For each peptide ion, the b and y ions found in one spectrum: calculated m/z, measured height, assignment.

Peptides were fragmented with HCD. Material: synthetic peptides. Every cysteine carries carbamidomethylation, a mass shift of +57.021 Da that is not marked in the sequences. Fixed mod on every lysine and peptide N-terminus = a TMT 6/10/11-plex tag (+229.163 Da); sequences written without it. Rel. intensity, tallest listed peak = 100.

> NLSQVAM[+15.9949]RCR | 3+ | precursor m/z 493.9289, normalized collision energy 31
BEGIN PEAKS
175.119 -> I=20 (y1)
344.213 -> I=20 (b1)
457.297 -> I=40 (b2)
544.329 -> I=40 (b3)
672.388 -> I=100 (b4)
771.456 -> I=20 (b5)
END PEAKS

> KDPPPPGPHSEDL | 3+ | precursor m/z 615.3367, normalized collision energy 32
BEGIN PEAKS
351.731 -> I=100 (b2(2+))
400.258 -> I=2 (b3(2+))
448.784 -> I=3 (b4(2+))
497.310 -> I=1 (b5(2+))
574.347 -> I=10 (b7(2+))
691.403 -> I=1 (b9(2+))
702.455 -> I=2 (b2)
948.442 -> I=5 (y9)
1045.495 -> I=1 (y10)
1142.548 -> I=9 (y11)
END PEAKS

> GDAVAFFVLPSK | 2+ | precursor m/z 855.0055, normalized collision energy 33
BEGIN PEAKS
287.192 -> I=3 (b1)
376.276 -> I=13 (y1)
402.219 -> I=27 (b2)
463.308 -> I=3 (y2)
473.256 -> I=17 (b3)
560.361 -> I=100 (y3)
572.324 -> I=31 (b4)
643.361 -> I=26 (b5)
673.445 -> I=28 (y4)
772.513 -> I=11 (y5)
790.430 -> I=22 (b6)
919.581 -> I=11 (y6)
937.498 -> I=18 (b7)
1036.567 -> I=21 (b8)
1066.650 -> I=7 (y7)
1137.687 -> I=8 (y8)
1149.651 -> I=18 (b9)
1236.755 -> I=2 (y9)
1307.792 -> I=3 (y10)
END PEAKS

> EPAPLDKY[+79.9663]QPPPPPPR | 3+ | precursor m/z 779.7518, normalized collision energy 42
BEGIN PEAKS
175.119 -> I=43 (y1)
272.172 -> I=7 (y2)
330.695 -> I=4 (y6(2+))
359.213 -> I=100 (b1)
369.224 -> I=23 (y3)
379.221 -> I=6 (y7(2+))
456.266 -> I=17 (b2)
466.277 -> I=39 (y4)
527.303 -> I=52 (b3)
563.330 -> I=54 (y5)
605.366 -> I=15 (b7(2+))
660.383 -> I=39 (y6)
726.881 -> I=8 (b8(2+))
737.440 -> I=12 (b5)
743.394 -> I=13 (y10(2+))
757.436 -> I=55 (y7)
790.910 -> I=21 (b9(2+))
839.436 -> I=4 (b10(2+))
852.466 -> I=15 (b6)
885.494 -> I=5 (y8)
END PEAKS